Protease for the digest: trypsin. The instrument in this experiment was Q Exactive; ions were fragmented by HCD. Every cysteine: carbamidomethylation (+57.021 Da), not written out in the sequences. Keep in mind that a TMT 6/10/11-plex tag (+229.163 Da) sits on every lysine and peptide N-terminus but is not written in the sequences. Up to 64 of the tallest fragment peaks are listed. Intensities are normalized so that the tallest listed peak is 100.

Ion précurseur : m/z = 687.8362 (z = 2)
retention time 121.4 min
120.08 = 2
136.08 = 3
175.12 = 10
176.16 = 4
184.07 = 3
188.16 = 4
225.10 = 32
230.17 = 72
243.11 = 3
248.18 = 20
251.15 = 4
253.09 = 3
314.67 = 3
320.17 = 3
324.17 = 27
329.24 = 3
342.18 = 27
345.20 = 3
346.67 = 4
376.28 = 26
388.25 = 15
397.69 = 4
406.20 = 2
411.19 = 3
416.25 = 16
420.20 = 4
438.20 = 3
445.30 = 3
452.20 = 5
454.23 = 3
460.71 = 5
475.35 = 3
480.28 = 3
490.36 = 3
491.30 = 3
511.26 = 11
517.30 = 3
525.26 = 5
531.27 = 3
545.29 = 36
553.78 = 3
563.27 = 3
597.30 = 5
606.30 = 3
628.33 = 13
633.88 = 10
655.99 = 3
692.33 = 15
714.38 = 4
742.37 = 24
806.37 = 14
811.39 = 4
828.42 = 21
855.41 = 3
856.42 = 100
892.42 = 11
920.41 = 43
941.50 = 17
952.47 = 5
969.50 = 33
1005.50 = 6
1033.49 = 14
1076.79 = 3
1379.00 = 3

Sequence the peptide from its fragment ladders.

The precursor is at m/z 687.8362, its charge is 2+, and its neutral mass is 1373.658 Da.

b ladder, starting at 1.007 for a proton, read from the N-terminus:
b1 416.25: +415.24 = W with the terminal +229.16
b2 545.29: +129.04 = E
b3 692.33: +147.04 = M(+15.99)
b4 806.37: +114.04 = N
b5 920.41: +114.04 = N
b6 1033.49: +113.08 = L/I
Gap from the last b ion to MH+ - H2O: 323.16 = residues not identified by this step

Sequence with mass gaps: WEM(ox)NNL(323.16 Da). I and L are not distinguished.

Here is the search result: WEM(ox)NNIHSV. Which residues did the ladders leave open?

323.16: HSV, 323.159 by calculation
Whole peptide: calculated 1373.660 Da, measured 1373.658.

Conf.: 0.99
Fragment matches: cleaved tag 230.17; y3-H2O 324.17; y3 342.18; a1 388.25; b1 416.25; a2 517.30; b2 545.29; b3-CH4SO 628.33; b3 692.33; b4-CH4SO 742.37; b4 806.37; b5-CH4SO 856.42; a5 892.42; b5 920.41; b6-CH4SO 969.50; a6 1005.50; b6 1033.49